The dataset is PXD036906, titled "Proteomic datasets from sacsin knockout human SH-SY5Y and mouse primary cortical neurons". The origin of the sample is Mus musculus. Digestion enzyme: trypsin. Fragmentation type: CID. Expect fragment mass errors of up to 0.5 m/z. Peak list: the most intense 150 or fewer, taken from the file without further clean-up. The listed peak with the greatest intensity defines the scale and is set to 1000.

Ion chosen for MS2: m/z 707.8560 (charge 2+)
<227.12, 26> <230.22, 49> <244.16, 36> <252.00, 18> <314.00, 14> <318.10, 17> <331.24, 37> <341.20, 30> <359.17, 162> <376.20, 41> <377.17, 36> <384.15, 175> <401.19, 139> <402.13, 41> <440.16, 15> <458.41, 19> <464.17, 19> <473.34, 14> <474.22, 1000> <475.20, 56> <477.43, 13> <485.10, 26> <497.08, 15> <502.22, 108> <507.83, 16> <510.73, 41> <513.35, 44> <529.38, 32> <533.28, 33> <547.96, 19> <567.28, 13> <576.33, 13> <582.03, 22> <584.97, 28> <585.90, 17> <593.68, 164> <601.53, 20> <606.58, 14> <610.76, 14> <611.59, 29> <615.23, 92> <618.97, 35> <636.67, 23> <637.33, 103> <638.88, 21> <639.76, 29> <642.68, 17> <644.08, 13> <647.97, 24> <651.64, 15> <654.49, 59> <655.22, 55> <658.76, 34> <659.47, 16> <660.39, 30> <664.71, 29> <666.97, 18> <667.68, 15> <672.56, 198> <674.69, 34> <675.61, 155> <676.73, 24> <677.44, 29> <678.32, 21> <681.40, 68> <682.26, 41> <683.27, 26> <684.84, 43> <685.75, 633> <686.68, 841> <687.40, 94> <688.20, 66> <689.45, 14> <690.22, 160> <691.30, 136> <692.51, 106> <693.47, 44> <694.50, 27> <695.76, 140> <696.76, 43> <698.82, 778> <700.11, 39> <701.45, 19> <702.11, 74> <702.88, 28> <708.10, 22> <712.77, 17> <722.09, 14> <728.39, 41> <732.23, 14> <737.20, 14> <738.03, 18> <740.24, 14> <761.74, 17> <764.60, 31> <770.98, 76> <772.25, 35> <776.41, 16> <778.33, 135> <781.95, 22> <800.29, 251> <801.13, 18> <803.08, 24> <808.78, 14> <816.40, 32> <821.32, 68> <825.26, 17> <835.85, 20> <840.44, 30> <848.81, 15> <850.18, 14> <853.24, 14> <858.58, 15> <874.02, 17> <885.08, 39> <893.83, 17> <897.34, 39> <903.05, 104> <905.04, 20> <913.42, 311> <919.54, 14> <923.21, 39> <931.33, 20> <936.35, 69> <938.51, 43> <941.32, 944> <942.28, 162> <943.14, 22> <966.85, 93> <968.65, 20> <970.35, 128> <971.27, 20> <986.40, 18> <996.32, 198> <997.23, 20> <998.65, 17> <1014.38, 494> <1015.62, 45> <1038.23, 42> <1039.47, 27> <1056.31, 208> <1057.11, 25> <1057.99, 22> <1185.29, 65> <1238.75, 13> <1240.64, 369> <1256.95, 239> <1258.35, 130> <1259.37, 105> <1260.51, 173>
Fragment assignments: 401.19 (y3+ +PER), 502.22 (y4+ +T), 615.23 (y5+ +L), 778.33 (y6+ +Y), 941.32 (y7+ +Y), 1056.31 (y8+ +D), 359.17 (b1+ +[TMT6plex]-E), 474.22 (b2+ +D), 637.33 (b3+ +Y), 800.29 (b4+ +Y), 913.42 (b5+ +L), 1014.38 (b6+ +T), 1240.64 (b8+ +PE), 384.15 (y3-NH3+), 331.24 (a1+), 698.82 (precursor-H2O++), 402.13 (y3+ M+1), 475.20 (b2+ M+1), 801.13 (b4+ M+1), 942.28 (y7+ M+1)
Putative peptide: [TMT6plex]-EDYYLTPER
Match confidence: almost certain, 99%
Alternatives: none
Mods: a TMT 6/10/11-plex tag on the N-terminus; Formula: C61[13C]4H96N13[15N]O21; Monoisotopic mass: 1413.6979 Da; Explained intensity: 45%; Bond coverage: 7 of 8; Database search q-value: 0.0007; Protein match: Serine/threonine-protein kinase LMTK3 (Lmtk3, Q5XJV6); Position in protein: 294-302; Taxon: Mus musculus